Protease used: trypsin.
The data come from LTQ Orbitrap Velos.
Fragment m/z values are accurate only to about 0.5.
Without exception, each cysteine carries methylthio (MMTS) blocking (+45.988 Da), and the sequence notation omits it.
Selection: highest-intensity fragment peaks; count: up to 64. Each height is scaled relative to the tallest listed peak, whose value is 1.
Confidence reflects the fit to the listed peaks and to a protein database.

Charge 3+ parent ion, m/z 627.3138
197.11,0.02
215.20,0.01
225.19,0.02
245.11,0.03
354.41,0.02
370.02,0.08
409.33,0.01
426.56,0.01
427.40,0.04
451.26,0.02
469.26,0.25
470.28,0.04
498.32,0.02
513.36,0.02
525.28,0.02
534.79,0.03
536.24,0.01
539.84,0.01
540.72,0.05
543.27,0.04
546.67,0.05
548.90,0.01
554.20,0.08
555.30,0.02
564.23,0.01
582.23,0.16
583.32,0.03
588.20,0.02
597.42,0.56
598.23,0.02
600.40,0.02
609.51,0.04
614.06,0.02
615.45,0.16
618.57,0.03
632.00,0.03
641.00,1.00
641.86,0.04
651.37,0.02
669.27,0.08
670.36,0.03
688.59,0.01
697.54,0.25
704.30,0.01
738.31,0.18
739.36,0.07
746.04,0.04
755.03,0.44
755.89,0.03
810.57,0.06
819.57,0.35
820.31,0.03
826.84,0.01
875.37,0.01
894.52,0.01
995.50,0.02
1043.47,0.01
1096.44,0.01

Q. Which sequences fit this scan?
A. EIEDLSPTTGVPEEHVK
Assignment confidence: 0.99

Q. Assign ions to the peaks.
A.
b2-H2O: 225.19
b4-H2O: 469.26
b4-H2O iso1: 470.28
b10-H2O^2: 513.36
b5-H2O: 582.23
b5-H2O iso1: 583.32
y11^2: 597.42
b5: 600.40
y12-H2O^2: 632.00
y12^2: 641.00
b6-H2O: 669.27
b6-H2O iso1: 670.36
y13^2: 697.54
y6: 738.31
y6 iso1: 739.36
y14-H2O^2: 746.04
y14^2: 755.03
y15-H2O^2: 810.57
y15^2: 819.57